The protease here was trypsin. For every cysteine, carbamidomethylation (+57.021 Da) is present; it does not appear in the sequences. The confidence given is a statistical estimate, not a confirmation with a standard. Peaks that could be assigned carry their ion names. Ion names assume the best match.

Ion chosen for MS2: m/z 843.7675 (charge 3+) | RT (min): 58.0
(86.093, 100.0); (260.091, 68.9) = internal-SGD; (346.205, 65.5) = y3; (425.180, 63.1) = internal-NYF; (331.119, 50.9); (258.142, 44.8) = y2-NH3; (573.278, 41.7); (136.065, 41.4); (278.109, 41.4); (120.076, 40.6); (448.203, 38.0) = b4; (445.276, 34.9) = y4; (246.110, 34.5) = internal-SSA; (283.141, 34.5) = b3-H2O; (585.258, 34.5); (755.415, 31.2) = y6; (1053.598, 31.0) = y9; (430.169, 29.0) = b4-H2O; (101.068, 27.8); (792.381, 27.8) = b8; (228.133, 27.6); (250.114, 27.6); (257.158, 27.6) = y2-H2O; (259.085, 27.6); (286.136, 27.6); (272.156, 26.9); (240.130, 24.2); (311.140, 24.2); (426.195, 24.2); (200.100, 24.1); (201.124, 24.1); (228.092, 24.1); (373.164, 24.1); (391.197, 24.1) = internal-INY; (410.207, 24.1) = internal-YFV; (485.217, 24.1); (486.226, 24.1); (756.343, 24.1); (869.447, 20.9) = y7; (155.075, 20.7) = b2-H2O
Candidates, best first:
* ATQM(ox)VSSAIASGDIQAINYFVAQK (90%)
PTMs: oxidation on M4
Calculated monoisotopic mass: 2528.2581 Da
Matched intensity: 45%
Order taken from the database: A1-M4, V5-A8, I9-Q15, A16-I17, Y19-F20, A22-K24